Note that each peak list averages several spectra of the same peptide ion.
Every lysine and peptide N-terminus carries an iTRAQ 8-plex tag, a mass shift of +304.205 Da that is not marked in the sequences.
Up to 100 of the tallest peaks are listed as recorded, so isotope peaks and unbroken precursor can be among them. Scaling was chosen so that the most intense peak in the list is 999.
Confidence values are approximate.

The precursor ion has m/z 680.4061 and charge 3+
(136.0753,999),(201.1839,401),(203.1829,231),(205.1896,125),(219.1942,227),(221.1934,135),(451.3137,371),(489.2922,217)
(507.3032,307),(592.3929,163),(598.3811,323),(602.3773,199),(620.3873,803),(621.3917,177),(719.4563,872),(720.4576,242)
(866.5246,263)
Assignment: TTLVFALDYLFK (confidence 99%)
Molecular formula: C85[13C]14H155N19[15N]2O24
Theoretical neutral mass: 2038.1964 Da
Organism: Arabidopsis thaliana
Order taken from the database: T1-T2, A6-L10
Peak identities:
imm. Y: 136.0753
y_1: 451.3137
b_2-H2O: 489.2922
b_2: 507.3032
a_3: 592.3929
y_2: 598.3811
b_3-H2O: 602.3773
b_3: 620.3873
b_3 M+1: 621.3917
b_4: 719.4563
b_4 M+1: 720.4576
b_5: 866.5246

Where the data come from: The sample originates from Arabidopsis thaliana. Ions fragmented via HCD.